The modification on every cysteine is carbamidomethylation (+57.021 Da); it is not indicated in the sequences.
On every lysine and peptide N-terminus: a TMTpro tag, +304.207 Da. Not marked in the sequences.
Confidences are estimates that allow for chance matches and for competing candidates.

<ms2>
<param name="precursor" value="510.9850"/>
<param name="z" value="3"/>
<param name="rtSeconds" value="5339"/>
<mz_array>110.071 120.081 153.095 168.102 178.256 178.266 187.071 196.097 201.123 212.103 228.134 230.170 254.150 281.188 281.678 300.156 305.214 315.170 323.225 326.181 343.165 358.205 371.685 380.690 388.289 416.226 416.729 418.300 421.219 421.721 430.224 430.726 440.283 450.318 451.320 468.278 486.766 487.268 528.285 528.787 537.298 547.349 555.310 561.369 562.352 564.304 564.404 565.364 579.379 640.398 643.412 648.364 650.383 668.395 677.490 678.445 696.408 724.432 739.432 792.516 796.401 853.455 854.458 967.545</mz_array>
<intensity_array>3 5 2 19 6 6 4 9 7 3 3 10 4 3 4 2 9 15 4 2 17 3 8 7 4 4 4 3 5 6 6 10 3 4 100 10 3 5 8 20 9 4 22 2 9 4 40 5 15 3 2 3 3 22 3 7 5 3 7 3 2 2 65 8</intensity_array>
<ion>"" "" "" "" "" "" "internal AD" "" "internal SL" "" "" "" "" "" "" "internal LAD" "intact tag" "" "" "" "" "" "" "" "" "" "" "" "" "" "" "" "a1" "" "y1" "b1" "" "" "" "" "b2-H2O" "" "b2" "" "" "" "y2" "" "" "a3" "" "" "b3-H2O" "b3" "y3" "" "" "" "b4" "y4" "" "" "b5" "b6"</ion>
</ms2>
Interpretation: YSLADLLK (prob. 99%)
Modifications: only the fixed ones
Molecular formula: C59[13C]14H121N11[15N]4O19
Theoretical neutral mass: 1529.9314 Da
Precursor error: +1.1 ppm
Explained intensity: 54%
Protein: Protein-cysteine N-palmitoyltransferase HHAT-like protein (Hhatl, Q9D1G3)
Protein positions: 202-209
Organism: Mus musculus
Neutral mass: 1529.933 Da

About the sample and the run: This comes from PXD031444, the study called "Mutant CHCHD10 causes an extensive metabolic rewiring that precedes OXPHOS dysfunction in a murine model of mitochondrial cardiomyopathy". Sample from Mus musculus. Sample conditions: material: heart. Digest: trypsin. Note that the data were acquired on Orbitrap Fusion Lumos with HCD fragmentation.